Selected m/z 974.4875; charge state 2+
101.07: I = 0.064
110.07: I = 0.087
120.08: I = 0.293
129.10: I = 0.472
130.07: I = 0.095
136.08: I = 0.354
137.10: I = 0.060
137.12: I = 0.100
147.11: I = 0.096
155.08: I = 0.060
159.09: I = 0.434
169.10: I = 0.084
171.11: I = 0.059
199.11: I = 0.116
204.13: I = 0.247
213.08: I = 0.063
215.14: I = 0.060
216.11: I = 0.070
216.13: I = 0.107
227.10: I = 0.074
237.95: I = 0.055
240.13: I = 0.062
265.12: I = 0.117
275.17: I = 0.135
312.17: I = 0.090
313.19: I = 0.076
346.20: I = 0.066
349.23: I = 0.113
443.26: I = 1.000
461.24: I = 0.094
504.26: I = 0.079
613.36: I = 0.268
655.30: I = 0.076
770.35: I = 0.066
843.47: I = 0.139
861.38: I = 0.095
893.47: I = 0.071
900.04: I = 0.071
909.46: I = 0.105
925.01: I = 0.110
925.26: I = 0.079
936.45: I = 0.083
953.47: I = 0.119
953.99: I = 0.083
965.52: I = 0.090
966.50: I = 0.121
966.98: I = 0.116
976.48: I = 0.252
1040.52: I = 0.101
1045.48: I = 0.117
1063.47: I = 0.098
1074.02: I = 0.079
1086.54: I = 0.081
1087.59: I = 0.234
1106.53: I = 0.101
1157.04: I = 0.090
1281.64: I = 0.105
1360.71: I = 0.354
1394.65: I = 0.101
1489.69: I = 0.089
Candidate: [Carbamyl]-SKAEC[Carbamidomethyl]EILMMVGLPAAGK (confidence 0.99)
Modified residues: carbamylation on the N-terminus and carbamidomethylation on C5 | Calculated monoisotopic mass: 1946.9628 Da | Intensity explained: 36% | Backbone bonds with an ion: 9 of 17 | Organism: Homo sapiens | Observed mass: 1946.960 Da | Residues whose order the peaks leave open: K2-I7, L8-M9, M10-V11, G12-L13
Fragment annotation: y1+ 147.11, y2+ 204.13, y3+ 275.17, y4+ 346.20, y5+ 443.26, y7+ 613.36, y9+ 843.47, y11+ 1087.59, y17++ 909.46, b7+ 861.38, y1-H2O+ 129.10, b3-H2O+ 312.17, internal PAA 240.13

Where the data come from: Sample organism: Homo sapiens. Peptides were generated by digestion with trypsin. The fragmentation method was HCD.